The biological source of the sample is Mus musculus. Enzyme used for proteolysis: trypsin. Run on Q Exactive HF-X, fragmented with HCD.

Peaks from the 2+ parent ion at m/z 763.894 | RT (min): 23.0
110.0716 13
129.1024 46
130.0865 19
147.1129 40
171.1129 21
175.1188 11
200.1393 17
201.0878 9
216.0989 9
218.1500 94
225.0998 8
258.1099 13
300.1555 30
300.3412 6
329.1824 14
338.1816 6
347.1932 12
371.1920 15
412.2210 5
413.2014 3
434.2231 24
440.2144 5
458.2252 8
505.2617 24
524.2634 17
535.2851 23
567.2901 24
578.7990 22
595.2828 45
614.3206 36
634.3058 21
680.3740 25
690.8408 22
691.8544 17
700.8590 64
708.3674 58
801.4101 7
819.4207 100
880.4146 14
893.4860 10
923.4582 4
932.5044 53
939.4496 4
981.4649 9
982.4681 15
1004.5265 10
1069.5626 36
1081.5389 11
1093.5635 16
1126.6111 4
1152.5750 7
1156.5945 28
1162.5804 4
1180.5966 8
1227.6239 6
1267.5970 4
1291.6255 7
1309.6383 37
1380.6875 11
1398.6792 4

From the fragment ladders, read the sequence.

The neutral mass is 1525.773 Da for the 2+ precursor at m/z 763.894.

y series, reading in from the C-terminus, initial value water plus a proton (19.018):
y1 147.1129: +128.0951 = K
y2 218.1500: +71.0371 = A
y3 347.1932: +129.0432 = E
y4 434.2231: +87.0299 = S
y5 505.2617: +71.0386 = A
y6 634.3058: +129.0441 = E
y8 819.4207: +185.1149 = possibly G + K (order not shown)
y9 932.5044: +113.0837 = L/I
y10 1069.5626: +137.0582 = H
y11 1156.5945: +87.0319 = S
y12 1227.6239: +71.0294 = A
Taking the last y ion from MH+ leaves 299.16 = possibly L/I + W (order not shown)

b ladder as read from the N-terminus, with a proton (1.007) as the base:
b2 171.1129: +170.1056 = possibly A + V, or G + L/I (order not shown)
b3 300.1555: +129.0426 = E
b4 371.1920: +71.0365 = A
b5 458.2252: +87.0332 = S
b6 595.2828: +137.0576 = H
b7 708.3674: +113.0846 = L/I
b9 893.4860: +185.1186 = possibly G + K (order not shown)
b11 1093.5635: +200.0775 = possibly A + E, or C + P (order not shown)
b12 1180.5966: +87.0331 = S
b13 1309.6383: +129.0417 = E
b14 1380.6875: +71.0492 = A
Delta mass, final b ion to full peptide (MH+ minus water): 128.08 = K

Putting the steps together: [170.1056]EASHL[185.1186]EASEAK. This is not a full sequence. Read L as L or I.

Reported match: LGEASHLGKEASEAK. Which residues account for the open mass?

Gap 170.1056 -> LG (170.106)
Gap 185.1186 -> GK (185.116)
The whole peptide comes to 1525.774 Da, against 1525.773 measured.

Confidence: very strong
Peaks accounted for: immonium H (110.07); y_1-H2O (129.10); y_1-NH3 (130.09); y_1 (147.11); b_2 (171.11); y_2-H2O (200.14); int EA (201.09); y_2 (218.15); int SH (225.10); int GEA (258.11); b_3 (300.16); y_3-H2O (329.18); int SHL (338.18); y_3 (347.19); b_4 (371.19); y_4 (434.22); b_5-H2O (440.21); b_5 (458.23); y_5 (505.26); y_10^2+ (535.29); a_6 (567.29); y_11^2+ (578.80); b_6 (595.28); y_12^2+ (614.32); y_6 (634.31); a_7 (680.37); b_14^2+ (690.84); b_7 (708.37); y_8-H2O (801.41); y_8 (819.42); b_9 (893.49); y_9 (932.50); y_10 (1069.56); b_11 (1093.56); y_11 (1156.59); b_12-H2O (1162.58); b_12 (1180.60); y_12 (1227.62); b_13-H2O (1291.63); b_13 (1309.64); b_14 (1380.69)